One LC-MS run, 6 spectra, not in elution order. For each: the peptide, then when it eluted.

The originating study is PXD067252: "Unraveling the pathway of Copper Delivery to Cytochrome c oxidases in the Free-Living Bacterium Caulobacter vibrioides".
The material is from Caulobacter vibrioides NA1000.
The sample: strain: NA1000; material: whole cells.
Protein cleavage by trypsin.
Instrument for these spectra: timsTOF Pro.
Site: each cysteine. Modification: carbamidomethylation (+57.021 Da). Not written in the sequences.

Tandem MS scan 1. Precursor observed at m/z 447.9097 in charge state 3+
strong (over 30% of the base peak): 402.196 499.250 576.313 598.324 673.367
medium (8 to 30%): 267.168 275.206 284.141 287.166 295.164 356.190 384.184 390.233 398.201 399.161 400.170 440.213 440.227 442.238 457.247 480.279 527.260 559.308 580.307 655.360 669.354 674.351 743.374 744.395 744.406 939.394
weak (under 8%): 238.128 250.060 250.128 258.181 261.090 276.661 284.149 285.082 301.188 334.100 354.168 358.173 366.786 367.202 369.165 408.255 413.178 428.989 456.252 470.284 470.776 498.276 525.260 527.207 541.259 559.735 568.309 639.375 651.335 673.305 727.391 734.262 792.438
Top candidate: TKGDPVAPWDKK
Conf.: 99%
Matched peaks: {"250.128": "b5^2", "258.181": "y2-NH3", "275.206": "y2", "284.141": "int(PW)", "384.184": "b4-H2O", "390.233": "y3", "398.201": "int(KGDP)", "402.196": "b4", "442.238": "prec-NH3^3", "499.250": "b5", "525.260": "b10-H2O^2", "527.260": "int(PWDK)", "576.313": "y4", "580.307": "b6-H2O", "598.324": "b6", "651.335": "b7-H2O", "655.360": "y5-H2O", "669.354": "b7", "673.367": "y5", "744.406": "y6"}
RT (min): 21.1

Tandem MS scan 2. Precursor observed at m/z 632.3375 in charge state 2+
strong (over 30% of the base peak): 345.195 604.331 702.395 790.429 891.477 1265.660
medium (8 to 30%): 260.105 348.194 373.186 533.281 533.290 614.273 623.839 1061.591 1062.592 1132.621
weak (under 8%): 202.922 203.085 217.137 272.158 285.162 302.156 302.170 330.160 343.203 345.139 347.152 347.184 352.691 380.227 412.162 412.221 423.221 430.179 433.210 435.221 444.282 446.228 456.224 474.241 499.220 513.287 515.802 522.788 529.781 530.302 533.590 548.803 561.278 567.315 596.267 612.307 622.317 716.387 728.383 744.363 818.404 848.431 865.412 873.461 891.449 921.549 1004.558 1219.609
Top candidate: MAGITSVASDALK
Conf.: 99%
Matched peaks: {"203.085": "b2", "260.105": "b3", "272.158": "int(GIT)", "302.170": "int(ITS)", "343.203": "y7-H2O^2", "345.139": "int(ASDA)", "345.195": "a4", "373.186": "b4", "456.224": "b5-H2O", "474.241": "b5", "522.788": "y11-NH3^2", "533.290": "y5", "561.278": "b6", "604.331": "y6", "790.429": "y8", "818.404": "b9", "873.461": "y9-H2O", "891.477": "y9", "1004.558": "y10", "1061.591": "y11", "1062.592": "y11 M+1", "1132.621": "y12"}
RT (min): 35.6

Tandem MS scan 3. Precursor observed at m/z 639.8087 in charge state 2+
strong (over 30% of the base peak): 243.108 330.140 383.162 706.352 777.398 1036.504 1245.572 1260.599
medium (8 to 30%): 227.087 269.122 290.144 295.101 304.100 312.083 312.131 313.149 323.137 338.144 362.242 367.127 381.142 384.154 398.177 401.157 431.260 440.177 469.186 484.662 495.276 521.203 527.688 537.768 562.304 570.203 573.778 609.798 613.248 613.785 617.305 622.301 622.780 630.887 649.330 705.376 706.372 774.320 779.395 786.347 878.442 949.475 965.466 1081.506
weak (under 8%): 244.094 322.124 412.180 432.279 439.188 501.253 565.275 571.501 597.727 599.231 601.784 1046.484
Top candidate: NQSATAGSMNAVK
Conf.: 99%
Matched peaks: {"243.108": "b2", "312.131": "b3-H2O", "330.140": "b3", "383.162": "b4-H2O", "384.154": "b4-NH3", "431.260": "y4", "562.304": "y5", "573.778": "y12-H2O^2", "613.248": "b7-NH3", "649.330": "y6", "706.352": "y7", "777.398": "y8", "878.442": "y9", "949.475": "y10", "1036.504": "y11"}
RT (min): 17.2

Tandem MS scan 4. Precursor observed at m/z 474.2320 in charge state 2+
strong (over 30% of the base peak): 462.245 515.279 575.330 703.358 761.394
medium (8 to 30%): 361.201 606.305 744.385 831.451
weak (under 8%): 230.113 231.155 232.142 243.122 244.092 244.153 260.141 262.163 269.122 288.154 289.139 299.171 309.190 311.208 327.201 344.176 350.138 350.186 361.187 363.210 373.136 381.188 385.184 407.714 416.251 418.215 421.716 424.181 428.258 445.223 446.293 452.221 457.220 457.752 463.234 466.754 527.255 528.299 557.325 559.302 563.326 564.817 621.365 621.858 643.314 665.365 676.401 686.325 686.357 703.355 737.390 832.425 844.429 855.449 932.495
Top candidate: DAGEITWR
Conf.: 99%
Matched peaks: {"244.092": "b3", "344.176": "y2-NH3", "361.201": "y2", "373.136": "b4", "407.714": "y7-H2O^2", "445.223": "y3-NH3", "462.245": "y3", "557.325": "y4-H2O", "575.330": "y4", "686.357": "y5-H2O", "761.394": "y6", "832.425": "y7"}
RT (min): 28.5

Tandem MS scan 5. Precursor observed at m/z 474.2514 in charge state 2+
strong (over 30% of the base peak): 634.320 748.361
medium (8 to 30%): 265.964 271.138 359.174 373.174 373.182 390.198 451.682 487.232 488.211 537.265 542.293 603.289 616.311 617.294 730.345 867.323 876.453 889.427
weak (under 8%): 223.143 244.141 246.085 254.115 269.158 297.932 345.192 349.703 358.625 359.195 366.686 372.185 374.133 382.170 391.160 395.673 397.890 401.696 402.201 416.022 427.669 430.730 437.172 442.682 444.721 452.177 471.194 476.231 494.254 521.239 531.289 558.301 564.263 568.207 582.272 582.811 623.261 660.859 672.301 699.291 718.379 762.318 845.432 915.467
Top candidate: AKNPFQDK
Conf.: 99%
Matched peaks: {"271.138": "b5-NH3^2", "359.174": "int(NPF)", "372.185": "y3-H2O", "373.174": "y3-NH3", "390.198": "y3", "391.160": "int(FQD)", "487.232": "int(NPFQ)", "488.211": "int(PFQD)", "537.265": "y4", "558.301": "b5", "616.311": "y5-H2O", "617.294": "y5-NH3", "634.320": "y5", "730.345": "y6-H2O", "748.361": "y6", "876.453": "y7"}
RT (min): 16.3

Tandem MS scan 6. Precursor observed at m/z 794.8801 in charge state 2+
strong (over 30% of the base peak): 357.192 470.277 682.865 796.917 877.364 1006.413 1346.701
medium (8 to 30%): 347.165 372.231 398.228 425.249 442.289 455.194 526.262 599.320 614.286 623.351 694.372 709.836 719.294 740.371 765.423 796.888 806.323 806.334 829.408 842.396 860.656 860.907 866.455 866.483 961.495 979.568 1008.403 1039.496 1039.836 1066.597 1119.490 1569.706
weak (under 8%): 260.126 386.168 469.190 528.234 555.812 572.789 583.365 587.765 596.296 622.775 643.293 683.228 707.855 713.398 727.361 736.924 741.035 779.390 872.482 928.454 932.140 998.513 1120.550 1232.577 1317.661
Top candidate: VAWLIEASDGAEDGR
Conf.: 99%
Matched peaks: {"347.165": "y3", "357.192": "b3", "470.277": "b4", "583.365": "b5", "709.836": "y13^2", "719.294": "y7", "765.423": "b7-H2O", "806.323": "y8", "877.364": "y9", "1006.413": "y10", "1119.490": "y11", "1232.577": "y12"}
RT (min): 38.3